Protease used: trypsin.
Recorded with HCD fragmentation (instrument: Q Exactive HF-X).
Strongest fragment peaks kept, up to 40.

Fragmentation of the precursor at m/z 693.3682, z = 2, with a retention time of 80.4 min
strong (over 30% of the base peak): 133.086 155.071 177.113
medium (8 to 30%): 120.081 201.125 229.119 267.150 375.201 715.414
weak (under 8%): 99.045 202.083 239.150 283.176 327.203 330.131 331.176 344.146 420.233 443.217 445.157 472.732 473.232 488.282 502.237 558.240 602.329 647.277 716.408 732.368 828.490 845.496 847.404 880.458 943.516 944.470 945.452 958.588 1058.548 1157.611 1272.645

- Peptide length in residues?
  12 residues long.

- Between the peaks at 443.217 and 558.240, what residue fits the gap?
  Delta = 115.023; match: aspartate (D) (residue mass 115.027).

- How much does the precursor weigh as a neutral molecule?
  The calculation (m/z − 1.00728) × 2 returns 1384.722 Da.

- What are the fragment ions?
    201.125 a2
  229.119 b2
  330.131 internal-DVD
  344.146 internal-DDI
  375.201 y3
  443.217 b4
  445.157 internal-DVDD
  488.282 y4
  558.240 b5
  602.329 y5
  715.414 y6
  828.490 y7
  880.458 b8-H2O
  943.516 y8
  1058.548 y9
  1157.611 y10
  1272.645 y11

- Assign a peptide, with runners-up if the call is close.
  IDVDDILNLNNK, very strong

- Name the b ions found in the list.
  b2, b4 and b5.